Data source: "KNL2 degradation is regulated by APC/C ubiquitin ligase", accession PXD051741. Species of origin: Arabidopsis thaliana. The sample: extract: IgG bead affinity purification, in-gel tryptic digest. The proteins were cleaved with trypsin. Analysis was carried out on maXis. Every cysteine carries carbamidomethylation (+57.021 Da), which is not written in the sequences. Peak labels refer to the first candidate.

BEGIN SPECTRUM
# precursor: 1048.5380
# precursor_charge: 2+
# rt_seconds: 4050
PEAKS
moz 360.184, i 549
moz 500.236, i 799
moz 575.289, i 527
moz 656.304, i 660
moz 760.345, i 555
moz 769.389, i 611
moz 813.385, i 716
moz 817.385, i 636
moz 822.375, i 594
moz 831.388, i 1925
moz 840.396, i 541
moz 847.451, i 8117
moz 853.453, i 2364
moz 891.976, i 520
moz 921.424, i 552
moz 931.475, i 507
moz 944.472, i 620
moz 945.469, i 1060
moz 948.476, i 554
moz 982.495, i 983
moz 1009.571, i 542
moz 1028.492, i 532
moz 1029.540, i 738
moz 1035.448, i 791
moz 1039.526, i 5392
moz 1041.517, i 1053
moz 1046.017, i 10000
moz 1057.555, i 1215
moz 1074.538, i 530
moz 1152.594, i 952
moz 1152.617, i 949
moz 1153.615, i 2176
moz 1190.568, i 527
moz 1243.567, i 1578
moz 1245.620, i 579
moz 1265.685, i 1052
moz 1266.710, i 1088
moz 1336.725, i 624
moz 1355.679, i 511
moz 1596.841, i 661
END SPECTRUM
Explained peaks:
853.453	y7
982.495	y8 +E
1039.526	y9 +G
1152.594	y10 +L
1265.685	y11 +I
1336.725	y12 +A
1596.841	y14 +PY
847.451	y15(2+) +P
948.476	y17(2+) +DS
500.236	b5
760.345	b7 +PY
831.388	b8 +A
944.472	b9 +I
1057.555	b10 +L
813.385	b8-H2O
Proposed sequence: SLDSPPYAILGEPFTYAVR [0.99]
Precursor mass error: -0.6 ppm | Intensity explained: 48% | Bond coverage: 9 of 18 | Precursor neutral mass: 2095.061 Da | Specificity: one end was not made by the enzyme | Residues whose order the peaks leave open: S1-L2, D3-S4, P6-Y7, P13-R19